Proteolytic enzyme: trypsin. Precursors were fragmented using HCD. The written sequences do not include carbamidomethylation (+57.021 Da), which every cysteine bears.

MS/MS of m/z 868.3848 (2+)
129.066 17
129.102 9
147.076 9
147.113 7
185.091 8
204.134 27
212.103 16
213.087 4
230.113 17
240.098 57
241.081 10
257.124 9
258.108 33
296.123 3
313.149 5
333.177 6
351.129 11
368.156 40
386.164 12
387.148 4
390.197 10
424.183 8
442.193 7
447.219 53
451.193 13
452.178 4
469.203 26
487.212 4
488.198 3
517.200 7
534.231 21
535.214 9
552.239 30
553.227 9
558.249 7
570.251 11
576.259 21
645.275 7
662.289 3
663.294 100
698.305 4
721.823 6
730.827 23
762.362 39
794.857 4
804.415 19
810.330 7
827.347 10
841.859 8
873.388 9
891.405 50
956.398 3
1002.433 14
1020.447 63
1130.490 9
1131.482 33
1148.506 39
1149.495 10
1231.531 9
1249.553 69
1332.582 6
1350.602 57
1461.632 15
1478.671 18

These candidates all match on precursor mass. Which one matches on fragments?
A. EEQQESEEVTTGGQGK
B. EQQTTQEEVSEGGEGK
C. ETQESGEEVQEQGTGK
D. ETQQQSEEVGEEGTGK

Option: B; peptide: EQQTTQEEVSEGGEGK. For the b and y ions, the match counts are 3 for A, 17 for B, 3 for C and 4 for D.

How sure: 0.99
Peaks accounted for: 147.113: y_1, 204.134: y_2, 333.177: y_3, 390.197: y_4, 447.219: y_5, 576.259: y_6, 663.294: y_7, 762.362: y_8, 891.405: y_9, 1020.447: y_10, 1148.506: y_11, 1249.553: y_12, 1350.602: y_13, 1478.671: y_14, 258.108: b_2, 386.164: b_3, 487.212: b_4, 129.102: y_1-H2O, 558.249: y_6-H2O, 873.388: y_9-H2O, 1002.433: y_10-H2O, 1130.490: y_11-H2O, 1131.482: y_11-NH3, 1332.582: y_13-H2O, 1461.632: y_14-NH3, 730.827: y_14-H2O++, 794.857: y_15-H2O++, 240.098: b_2-H2O, 241.081: b_2-NH3, 368.156: b_3-H2O, 469.203: b_4-H2O, 570.251: b_5-H2O, 698.305: b_6-H2O, 827.347: b_7-H2O, 956.398: b_8-H2O, 230.113: a_2, 257.124: internal QQ, 387.148: internal QEE, 488.198: internal TQEE